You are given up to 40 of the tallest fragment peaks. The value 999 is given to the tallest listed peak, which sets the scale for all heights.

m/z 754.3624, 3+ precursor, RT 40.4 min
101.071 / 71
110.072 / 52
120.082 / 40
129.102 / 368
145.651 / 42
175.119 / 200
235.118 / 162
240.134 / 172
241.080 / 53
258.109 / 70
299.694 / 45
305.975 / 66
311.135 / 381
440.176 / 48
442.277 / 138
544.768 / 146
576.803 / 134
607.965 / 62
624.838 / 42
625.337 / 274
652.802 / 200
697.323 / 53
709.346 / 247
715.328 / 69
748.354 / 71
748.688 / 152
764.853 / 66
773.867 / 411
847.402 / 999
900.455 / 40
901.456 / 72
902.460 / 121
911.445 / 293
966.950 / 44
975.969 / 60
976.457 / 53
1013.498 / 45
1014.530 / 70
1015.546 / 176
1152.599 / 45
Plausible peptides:
#1 [Gln->pyro-Glu]-QAQEKFELSENC[Carbamidomethyl]SERPGLR (0.99)
Modified residues: cyclisation to pyroglutamate on the N-terminus and carbamidomethylation on C12
Calculated monoisotopic mass: 2260.0542 Da
Bonds covered: 10 of 18
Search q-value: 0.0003
Source protein: Dynactin subunit 1 (DCTN1, Q14203)
Residues: 625-643
Species: Homo sapiens
Fragment ions:
  101.071 Imm-Q
  120.082 Imm-F
  175.119 y1
  258.109 QE internal
  299.694 y5^2
  311.135 b3
  440.176 b4
  442.277 y4
  544.768 y9^2
  652.802 y11^2
  697.323 b6-H2O
  709.346 y12^2
  715.328 b6
  748.354 precursor-H2O^3
  748.688 precursor-NH3^3
  764.853 y13-H2O^2
  773.867 y13^2
  847.402 y14^2
  911.445 y15^2
  966.950 y16-H2O^2
  975.969 y16^2

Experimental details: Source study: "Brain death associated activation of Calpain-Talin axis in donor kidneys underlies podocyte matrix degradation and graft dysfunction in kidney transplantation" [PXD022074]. The biological material was derived from Homo sapiens. Recorded for this sample: run type: fraction series; material: kidney cortex biopsy, pooled; fraction: gel slice 06. Proteins were cut into peptides with trypsin. Which instrument? Q Exactive HF.